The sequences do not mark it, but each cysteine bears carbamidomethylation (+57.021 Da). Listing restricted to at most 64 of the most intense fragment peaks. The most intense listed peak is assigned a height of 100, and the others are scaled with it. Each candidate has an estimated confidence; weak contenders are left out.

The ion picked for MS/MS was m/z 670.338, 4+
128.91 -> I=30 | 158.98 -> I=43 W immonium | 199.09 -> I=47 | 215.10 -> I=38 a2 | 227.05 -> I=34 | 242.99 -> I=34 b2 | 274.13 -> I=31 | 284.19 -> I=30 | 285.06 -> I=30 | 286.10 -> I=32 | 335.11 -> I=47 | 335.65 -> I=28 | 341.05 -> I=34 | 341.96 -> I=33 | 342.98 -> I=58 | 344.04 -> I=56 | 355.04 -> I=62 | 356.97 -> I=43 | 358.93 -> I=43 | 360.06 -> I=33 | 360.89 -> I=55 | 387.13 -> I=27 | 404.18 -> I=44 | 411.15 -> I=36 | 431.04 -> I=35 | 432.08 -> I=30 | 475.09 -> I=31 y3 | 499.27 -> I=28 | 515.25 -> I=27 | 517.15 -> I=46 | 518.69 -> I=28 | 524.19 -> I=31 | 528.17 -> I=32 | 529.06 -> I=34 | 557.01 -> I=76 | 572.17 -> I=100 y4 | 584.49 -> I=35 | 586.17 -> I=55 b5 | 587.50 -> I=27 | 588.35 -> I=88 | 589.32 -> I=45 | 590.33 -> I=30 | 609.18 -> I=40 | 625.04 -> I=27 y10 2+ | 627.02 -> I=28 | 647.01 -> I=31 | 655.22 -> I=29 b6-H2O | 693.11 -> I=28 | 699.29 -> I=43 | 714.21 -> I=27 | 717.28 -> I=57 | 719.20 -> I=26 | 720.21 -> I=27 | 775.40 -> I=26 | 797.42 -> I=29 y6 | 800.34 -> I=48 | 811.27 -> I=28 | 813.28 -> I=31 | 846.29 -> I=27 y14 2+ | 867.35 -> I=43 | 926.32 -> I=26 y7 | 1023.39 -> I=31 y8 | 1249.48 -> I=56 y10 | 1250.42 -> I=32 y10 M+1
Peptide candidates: {"EITIESISDAIEKPEPEQPPNWR": "99%"}
Theoretical neutral mass: 2677.3235 Da
Share of listed intensity explained: 23%
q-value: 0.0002
Protein: Cytochrome c oxidase subunit 1 (Tery_0277, Q119R5)
Protein's organism: Trichodesmium erythraeum
Observed mass: 2677.323 Da
Stretches of unproven order: E1-I2, T3-E5, S6-D9, A10-K13, P14-E15, Q18-P19, N21-R23

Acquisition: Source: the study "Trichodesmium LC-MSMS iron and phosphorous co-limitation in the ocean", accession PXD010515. The sample is from Trichodesmium erythraeum IMS101. Sample details: strain: IMS101. Digestion enzyme: trypsin. Data were collected on Orbitrap Fusion. Low-resolution MS/MS; allow 0.5 m/z on fragment masses.